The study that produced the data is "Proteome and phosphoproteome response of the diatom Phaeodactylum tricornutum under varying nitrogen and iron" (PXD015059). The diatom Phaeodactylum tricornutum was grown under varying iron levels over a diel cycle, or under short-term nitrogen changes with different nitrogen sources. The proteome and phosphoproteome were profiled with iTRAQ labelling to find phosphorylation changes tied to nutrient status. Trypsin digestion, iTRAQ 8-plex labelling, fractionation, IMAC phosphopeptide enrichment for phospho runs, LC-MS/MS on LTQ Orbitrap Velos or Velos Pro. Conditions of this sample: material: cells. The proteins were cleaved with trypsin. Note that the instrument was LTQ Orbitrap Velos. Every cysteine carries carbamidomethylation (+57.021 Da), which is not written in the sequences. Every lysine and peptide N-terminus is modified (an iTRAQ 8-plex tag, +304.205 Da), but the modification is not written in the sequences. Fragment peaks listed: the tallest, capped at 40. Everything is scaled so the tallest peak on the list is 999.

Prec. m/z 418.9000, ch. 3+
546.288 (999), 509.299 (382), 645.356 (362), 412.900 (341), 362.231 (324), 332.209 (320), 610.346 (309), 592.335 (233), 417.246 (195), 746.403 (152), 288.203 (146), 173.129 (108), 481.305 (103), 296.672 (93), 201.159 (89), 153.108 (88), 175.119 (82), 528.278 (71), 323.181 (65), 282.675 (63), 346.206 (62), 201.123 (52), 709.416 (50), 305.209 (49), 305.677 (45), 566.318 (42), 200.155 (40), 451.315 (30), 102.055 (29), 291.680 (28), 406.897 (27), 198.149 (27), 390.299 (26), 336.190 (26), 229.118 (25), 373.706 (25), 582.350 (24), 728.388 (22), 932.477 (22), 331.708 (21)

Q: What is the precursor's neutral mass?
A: 1253.678 Da, found by subtracting 1.00728 from the m/z and multiplying the difference by 3.

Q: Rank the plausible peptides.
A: GFTVEELR
How sure: 90%

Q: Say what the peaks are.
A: y4 (546.288); b2 (509.299); y5 (645.356); prec-H2O+++ (412.900); b1 (362.231); b3 (610.346); b3-H2O (592.335); y3 (417.246); y6 (746.403); y2 (288.203); internal-TV-CO (173.129); a2 (481.305); y1 (175.119); y4-H2O (528.278); y5++ (323.181); internal-TV (201.123); b4 (709.416); imm. E (102.055); internal-VE (229.118); y6++ (373.706); a3 (582.350); y6-H2O (728.388)

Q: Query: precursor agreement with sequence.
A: With a calculated m/z of 418.9047, the error comes to -11.2 ppm.

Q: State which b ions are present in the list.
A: b1, b2, b3 and b4.